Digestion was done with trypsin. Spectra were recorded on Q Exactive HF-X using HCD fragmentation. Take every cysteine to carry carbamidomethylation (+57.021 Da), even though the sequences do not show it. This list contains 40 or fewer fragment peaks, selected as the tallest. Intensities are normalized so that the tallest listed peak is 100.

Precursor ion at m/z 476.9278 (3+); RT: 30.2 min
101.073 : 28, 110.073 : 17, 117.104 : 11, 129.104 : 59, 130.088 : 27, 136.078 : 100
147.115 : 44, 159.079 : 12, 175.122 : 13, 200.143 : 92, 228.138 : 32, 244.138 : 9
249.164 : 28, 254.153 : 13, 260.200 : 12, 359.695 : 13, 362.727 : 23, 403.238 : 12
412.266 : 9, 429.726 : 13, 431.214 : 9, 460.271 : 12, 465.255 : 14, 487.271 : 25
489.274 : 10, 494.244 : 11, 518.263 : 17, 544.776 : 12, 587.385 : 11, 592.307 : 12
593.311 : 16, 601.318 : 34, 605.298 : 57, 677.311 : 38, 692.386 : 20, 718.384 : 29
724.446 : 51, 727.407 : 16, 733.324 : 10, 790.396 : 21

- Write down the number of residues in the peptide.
  A total of 13 residues.

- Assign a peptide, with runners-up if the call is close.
  VQLAGVKDQDEAR
Confidence: 99%

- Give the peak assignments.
  imm(Q) 101.073
y1 175.122
a2 200.143
b2 228.138
b4 412.266
y7^2 431.214
y10^2 544.776
b11^2 592.307
y11^2 601.318
y6 733.324

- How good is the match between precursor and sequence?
  Theoretical m/z 476.9196; mass error +17.3 ppm.

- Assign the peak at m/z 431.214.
  The signal at m/z 431.214 is annotated y7^2: the last 7 residues (KDQDEAR), charge 2+.

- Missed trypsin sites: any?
  1, after K7.

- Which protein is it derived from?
  Multifunctional fusion protein (secF, A0A1D2LTY8, Brochothrix thermosphacta), residues 94 to 106; it is shared, with other genes numbering 1.